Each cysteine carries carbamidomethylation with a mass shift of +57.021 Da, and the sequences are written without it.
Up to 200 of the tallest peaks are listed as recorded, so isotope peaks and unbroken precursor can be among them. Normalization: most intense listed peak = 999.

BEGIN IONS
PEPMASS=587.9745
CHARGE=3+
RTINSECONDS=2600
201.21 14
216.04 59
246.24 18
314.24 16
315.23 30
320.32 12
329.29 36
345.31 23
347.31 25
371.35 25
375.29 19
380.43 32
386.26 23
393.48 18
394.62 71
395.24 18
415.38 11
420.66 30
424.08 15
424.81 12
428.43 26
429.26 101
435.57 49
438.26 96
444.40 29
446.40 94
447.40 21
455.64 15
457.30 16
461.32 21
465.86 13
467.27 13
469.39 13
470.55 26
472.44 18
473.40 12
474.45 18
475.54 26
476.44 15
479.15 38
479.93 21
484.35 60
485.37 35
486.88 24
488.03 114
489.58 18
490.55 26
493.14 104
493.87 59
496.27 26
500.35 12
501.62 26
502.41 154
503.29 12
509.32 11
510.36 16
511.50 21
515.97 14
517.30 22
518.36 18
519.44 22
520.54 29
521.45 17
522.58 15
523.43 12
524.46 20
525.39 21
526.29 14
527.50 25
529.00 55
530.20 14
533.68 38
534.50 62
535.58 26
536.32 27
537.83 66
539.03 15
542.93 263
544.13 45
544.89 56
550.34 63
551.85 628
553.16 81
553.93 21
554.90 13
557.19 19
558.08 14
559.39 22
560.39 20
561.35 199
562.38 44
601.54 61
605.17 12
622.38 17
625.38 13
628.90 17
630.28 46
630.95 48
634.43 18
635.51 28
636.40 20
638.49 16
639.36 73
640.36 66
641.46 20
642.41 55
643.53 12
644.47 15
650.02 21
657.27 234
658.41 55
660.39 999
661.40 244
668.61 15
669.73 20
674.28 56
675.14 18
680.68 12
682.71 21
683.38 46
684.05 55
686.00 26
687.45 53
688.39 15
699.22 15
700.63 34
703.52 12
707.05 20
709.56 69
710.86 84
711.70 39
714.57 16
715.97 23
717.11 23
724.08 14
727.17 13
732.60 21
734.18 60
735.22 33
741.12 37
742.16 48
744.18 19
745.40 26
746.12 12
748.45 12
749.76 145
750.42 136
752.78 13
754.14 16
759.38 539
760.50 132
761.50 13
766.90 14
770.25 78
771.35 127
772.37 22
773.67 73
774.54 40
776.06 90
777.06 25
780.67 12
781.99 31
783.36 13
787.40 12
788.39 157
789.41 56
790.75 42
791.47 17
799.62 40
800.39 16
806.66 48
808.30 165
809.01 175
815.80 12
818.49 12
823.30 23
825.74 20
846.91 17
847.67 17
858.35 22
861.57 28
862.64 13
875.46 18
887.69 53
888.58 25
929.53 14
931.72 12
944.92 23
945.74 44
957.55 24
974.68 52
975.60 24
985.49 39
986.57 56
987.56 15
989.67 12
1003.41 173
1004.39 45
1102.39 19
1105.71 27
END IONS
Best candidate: QELNTAMSQVVDTVVK [almost certain]
Elemental formula: C74H128N20O27S
Calculated monoisotopic mass: 1760.8978 Da
Precursor mass error: +2.2 ppm
Matched intensity: 49%
Bonds covered: 8 of 15
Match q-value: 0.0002
Protein's organism: Homo sapiens
Observed mass: 1760.902 Da
Residues the ladder does not order: Q1-A6, V14-K16
Ion assignments: y6 (660.39), b10++ (551.85), y7 (759.38), b10-H2O++ (542.93), y6 isotope (661.40), b6 (657.27), y5 (561.35), b9 (1003.41), b15++ or y15-H2O++ (808.30), b7 (788.39), b9++ (502.41), y7 isotope (760.50), b7-NH3 (771.35), y9++ (488.03), b9-H2O++ (493.14), y4-NH3 or b8-H2O++ (429.26), b8++ (438.26), y4 (446.40), y10++ (553.16), b7 isotope (789.41), y6-H2O (642.41), b6 isotope (658.41), b9 isotope (1004.39), y5 isotope (562.38), y3 (345.31), b7-NH3 isotope (772.37), y4 isotope (447.40), y6-H2O isotope (643.53)

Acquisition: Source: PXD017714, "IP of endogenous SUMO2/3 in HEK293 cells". Biological source: Homo sapiens. Experimental condition: strain: HEK293 Flp-In T-REx; material: cells; genotype: tetracycline-inducible BirA*-glucocorticoid receptor (wild type GR); treatment: vehicle (ethanol); time: 2 h; temperature: 37 °C (no heat shock); extract: SUMO2/3 immunoprecipitation. Proteins were proteolysed with trypsin. Acquired on LTQ Orbitrap Elite with CID. Fragments were measured at unit resolution, so match them within 0.5 m/z.